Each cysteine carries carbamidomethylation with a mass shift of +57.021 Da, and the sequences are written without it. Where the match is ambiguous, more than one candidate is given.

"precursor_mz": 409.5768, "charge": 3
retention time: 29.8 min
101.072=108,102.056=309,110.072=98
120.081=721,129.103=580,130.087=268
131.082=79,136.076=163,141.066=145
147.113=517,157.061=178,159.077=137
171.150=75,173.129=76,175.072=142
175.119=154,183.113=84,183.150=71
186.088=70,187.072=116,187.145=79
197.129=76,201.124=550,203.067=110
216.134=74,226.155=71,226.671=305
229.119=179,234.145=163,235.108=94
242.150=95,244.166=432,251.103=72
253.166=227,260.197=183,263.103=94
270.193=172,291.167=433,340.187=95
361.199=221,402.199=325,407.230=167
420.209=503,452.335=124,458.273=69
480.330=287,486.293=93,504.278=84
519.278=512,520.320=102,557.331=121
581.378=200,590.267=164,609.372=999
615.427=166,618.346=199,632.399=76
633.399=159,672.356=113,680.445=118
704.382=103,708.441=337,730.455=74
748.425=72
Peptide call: LRPLEVVEGSK
P(correct): 0.99
PTMs: none
Elemental formula: C54H95N15O17
Monoisotopic mass: 1225.7030 Da
Precursor error: +4.5 ppm
Cleavages seen: 8 of 10
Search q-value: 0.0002
Source protein: Titin-like isoform X3 (LOC116288075, A0A6P8HDK5)
Assignments:
- 147.11: y1 +K
- 234.15: y2 +S
- 291.17: y3 +G
- 420.21: y4 +E
- 519.28: y5 +V
- 618.35: y6 +V
- 270.19: b2 +LR
- 480.33: b4 +PL
- 609.37: b5 +E
- 708.44: b6 +V
- 129.10: y1-H2O
- 130.09: y1-NH3
- 216.13: y2-H2O
- 402.20: y4-H2O
- 253.17: b2-NH3
- 175.12: b3-H2O^2+
- 452.34: a4
- 581.38: a5
- 680.45: a6
- 340.19: int. PLE
- 102.06: E immonium

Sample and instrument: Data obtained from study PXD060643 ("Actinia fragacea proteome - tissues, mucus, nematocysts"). Sample from Actinia fragacea. Proteolysis was carried out with trypsin. Acquisition: HCD on Q Exactive HF.